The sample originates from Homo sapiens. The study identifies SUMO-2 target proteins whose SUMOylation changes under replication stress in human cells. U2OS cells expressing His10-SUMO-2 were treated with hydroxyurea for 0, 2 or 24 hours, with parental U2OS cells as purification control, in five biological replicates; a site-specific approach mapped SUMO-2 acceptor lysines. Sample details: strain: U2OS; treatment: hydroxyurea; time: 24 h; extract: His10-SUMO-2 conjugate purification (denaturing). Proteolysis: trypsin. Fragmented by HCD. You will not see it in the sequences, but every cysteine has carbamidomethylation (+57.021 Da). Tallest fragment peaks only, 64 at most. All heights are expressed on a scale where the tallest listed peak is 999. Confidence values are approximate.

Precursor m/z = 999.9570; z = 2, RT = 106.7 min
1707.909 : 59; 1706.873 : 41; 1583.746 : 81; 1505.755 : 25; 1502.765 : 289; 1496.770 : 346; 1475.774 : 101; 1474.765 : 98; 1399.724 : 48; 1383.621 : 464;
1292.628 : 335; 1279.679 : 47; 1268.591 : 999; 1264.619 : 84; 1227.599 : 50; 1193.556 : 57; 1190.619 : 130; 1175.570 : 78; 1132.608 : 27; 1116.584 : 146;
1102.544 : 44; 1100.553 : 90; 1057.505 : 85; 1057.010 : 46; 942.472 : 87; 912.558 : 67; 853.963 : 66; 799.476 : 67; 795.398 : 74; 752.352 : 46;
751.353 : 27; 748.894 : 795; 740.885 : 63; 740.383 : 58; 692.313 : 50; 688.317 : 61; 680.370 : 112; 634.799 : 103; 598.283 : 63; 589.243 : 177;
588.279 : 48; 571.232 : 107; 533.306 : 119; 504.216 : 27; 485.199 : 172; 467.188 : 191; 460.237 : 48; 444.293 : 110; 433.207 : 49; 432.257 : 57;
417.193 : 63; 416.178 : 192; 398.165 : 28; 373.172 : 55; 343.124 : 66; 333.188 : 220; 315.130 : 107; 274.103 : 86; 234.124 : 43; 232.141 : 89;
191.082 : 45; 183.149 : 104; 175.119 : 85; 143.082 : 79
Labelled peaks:
y1 175.119
y2 232.141
y3 333.188
y4 432.257
y5 533.306
y6 680.370
y7 795.398
y8 942.472
y9 1057.505
y11 1268.591
y11++ 634.799
y12 1383.621
y12++ 692.313
y14 1583.746
b1 143.082
b3 315.130
b4 416.178
b4-H2O 398.165
b5-H2O 485.199
b6-H2O 598.283
internal GDT 274.103
Top hit: [+43.0058]-VGDTSLDPNDFDFTVTGR
Posterior probability: 99%
Also possible: none close
Modifications: carbamylation on the N-terminus
Molecular formula: C85H127N23O33
Calculated mass: 1997.8967 Da
Error: +1.4 ppm
Explained intensity: 43%
Backbone bonds with an ion: 14 of 17
Source protein: Methyl-CpG-binding protein 2 (MECP2, P51608)
Location: 145-162
Species: Homo sapiens
Measured neutral mass: 1997.899 Da